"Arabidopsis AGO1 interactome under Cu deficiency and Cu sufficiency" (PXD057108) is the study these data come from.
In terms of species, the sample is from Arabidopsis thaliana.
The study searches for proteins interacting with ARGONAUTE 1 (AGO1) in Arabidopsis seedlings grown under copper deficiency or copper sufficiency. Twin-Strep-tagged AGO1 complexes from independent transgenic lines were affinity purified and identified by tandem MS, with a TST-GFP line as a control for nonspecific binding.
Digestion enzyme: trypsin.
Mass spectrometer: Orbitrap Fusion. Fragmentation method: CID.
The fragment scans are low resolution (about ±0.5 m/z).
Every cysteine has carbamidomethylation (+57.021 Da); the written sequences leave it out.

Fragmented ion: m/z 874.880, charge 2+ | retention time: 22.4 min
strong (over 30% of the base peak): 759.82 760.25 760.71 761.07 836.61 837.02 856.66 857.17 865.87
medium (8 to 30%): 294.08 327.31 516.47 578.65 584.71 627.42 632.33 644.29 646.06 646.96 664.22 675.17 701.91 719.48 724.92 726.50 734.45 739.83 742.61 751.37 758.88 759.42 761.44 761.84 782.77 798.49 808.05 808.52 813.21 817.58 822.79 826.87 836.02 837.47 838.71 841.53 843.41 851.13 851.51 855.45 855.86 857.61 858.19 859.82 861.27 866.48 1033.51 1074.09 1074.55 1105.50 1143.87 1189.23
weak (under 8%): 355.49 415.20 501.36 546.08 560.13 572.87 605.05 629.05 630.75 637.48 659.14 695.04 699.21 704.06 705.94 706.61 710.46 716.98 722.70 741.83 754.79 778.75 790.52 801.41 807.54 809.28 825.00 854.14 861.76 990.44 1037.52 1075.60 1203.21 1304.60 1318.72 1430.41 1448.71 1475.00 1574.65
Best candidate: WARDDDEADDEQKR - 90%
PTMs: none
Elemental formula: C70H105N23O30
Share of listed intensity explained: 14%
Bonds covered: 7 of 13
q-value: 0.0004
Neutral mass: 1747.745 Da
Order not fixed by the main ion series: W1-D5, E11-K13
Fragment matches: 501.36 is a4 | 560.13 is y4 | 627.42 is b5-NH3 | 644.29 is b5 | 675.17 is y5 | 759.42 is b6 | 790.52 is y6 | 843.41 is y7-H2O | 861.27 is y7 | 865.87 is prec-H2O 2+ | 990.44 is y8 | 1074.55 is b9 | 1105.50 is y9 | 1574.65 is b13